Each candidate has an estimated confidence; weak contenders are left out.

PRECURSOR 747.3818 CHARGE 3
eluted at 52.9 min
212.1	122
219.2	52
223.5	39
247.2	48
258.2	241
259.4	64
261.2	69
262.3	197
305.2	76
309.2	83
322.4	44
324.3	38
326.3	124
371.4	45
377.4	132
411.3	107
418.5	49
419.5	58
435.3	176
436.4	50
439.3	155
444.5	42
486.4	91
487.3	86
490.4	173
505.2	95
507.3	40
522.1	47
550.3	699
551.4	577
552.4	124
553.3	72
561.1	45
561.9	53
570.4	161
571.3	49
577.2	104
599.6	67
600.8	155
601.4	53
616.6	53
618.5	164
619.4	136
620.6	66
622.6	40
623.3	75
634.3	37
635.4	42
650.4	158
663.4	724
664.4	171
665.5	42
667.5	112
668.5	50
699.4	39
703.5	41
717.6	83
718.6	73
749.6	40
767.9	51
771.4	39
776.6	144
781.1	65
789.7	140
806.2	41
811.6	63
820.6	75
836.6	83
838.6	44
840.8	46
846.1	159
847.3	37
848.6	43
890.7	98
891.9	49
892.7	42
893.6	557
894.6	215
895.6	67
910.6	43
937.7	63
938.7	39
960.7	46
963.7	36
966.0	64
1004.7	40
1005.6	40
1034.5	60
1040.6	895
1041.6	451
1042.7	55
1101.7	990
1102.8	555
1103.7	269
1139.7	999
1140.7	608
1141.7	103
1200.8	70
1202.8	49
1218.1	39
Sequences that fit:
1. [+304.2054]-NASGDSGFVPNNILDIM[+15.9949]R (prob. 0.99)
Chemical formula: C88[13C]7H154N27[15N]O32S
Share of listed intensity explained: 59%
Backbone bonds with an ion: 13 of 17
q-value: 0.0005
Observed mass: 2239.124 Da
Residues the ladder does not order: N1-A2, S3-D5, M17-R18
Ion assignments:
  305.2 y2-NH3
  322.4 y2
  435.3 y3
  436.4 y3+i
  490.4 b2
  550.3 y4
  570.4 b9^2
  600.8 y10^2
  663.4 y5
  664.4 y5+i
  749.6 b5
  776.6 y6
  789.7 b13^2
  836.6 b6
  846.1 b14^2
  890.7 y7
  893.6 b7
  894.6 b7+i
  1004.7 y8
  1040.6 b8
  1041.6 b8+i
  1101.7 y9
  1102.8 y9+i
  1139.7 b9
  1140.7 b9+i
  1200.8 y10

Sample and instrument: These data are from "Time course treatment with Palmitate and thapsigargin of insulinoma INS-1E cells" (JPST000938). The sample was obtained from Rattus rattus. Sample details: material: INS-1E insulinoma cells; strain: INS-1E. The protease here was trypsin. The fragmentation method was CID, and the measurements were made on LTQ Orbitrap Velos. Low-resolution MS/MS; allow 0.5 m/z on fragment masses.